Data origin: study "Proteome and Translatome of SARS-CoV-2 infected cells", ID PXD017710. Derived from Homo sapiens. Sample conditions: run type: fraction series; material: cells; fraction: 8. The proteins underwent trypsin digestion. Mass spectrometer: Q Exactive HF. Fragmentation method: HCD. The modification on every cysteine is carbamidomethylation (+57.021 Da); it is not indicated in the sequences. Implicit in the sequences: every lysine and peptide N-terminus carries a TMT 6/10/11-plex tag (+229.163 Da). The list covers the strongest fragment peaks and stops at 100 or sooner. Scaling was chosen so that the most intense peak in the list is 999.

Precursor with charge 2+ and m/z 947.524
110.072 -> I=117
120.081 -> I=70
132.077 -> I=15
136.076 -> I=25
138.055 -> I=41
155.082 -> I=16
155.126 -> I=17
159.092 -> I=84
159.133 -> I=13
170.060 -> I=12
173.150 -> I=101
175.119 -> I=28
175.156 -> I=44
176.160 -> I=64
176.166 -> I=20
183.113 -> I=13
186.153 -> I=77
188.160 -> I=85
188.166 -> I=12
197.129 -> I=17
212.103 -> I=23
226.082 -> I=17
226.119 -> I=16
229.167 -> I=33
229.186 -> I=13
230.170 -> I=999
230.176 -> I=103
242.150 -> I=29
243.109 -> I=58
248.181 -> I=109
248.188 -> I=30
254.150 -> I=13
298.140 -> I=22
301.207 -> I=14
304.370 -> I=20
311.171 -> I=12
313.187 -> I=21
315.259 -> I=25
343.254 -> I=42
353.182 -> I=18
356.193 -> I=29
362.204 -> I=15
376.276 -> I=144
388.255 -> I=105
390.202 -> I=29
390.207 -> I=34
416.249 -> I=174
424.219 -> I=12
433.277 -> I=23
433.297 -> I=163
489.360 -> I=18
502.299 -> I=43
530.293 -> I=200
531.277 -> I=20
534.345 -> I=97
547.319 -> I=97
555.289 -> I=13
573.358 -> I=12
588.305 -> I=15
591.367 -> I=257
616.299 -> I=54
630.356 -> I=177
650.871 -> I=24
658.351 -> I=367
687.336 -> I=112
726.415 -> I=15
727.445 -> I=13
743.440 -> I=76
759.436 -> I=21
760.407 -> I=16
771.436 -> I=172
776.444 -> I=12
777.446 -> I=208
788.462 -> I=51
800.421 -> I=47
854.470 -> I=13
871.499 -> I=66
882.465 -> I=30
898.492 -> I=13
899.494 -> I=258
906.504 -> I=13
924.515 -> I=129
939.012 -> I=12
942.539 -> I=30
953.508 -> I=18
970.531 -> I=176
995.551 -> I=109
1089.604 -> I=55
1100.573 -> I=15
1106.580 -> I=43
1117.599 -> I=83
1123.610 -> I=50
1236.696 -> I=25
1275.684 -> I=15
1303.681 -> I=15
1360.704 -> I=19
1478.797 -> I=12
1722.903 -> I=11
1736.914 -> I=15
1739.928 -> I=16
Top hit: WNQLQAFWGTGK (prob. 99%)
Mods: only the fixed ones
Share of listed intensity explained: 71%
Backbone bonds with an ion: 11 of 11
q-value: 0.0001
Source protein: Nucleoporin p54 (NUP54, Q7Z3B4)
Protein positions: 141-152
Observed mass: 1893.033 Da
Fragment matches: immonium F at 120.081 | immonium W at 159.092 | cleaved tag at 230.170 | internal QL at 242.150 | internal NQ at 243.109 | internal LQA at 313.187 | internal NQL at 356.193 | y1 at 376.276 | a1 at 388.255 | b1 at 416.249 | y2 at 433.297 | a2 at 502.299 | b2 at 530.293 | y3 at 534.345 | y4-H2O at 573.358 | y4 at 591.367 | a3 at 630.356 | b3 at 658.351 | a4 at 743.440 | y5-H2O at 759.436 | b4 at 771.436 | y5 at 777.446 | a5 at 871.499 | b5-NH3 at 882.465 | b5 at 899.494 | y6-H2O at 906.504 | y6 at 924.515 | parent-NH3++ at 939.012 | a6 at 942.539 | b6-NH3 at 953.508 | b6 at 970.531 | y7 at 995.551 | a7 at 1089.604 | b7-NH3 at 1100.573 | y8-NH3 at 1106.580 | b7 at 1117.599 | y8 at 1123.610 | y9 at 1236.696 | a8 at 1275.684 | b8 at 1303.681 | b9 at 1360.704 | y11 at 1478.797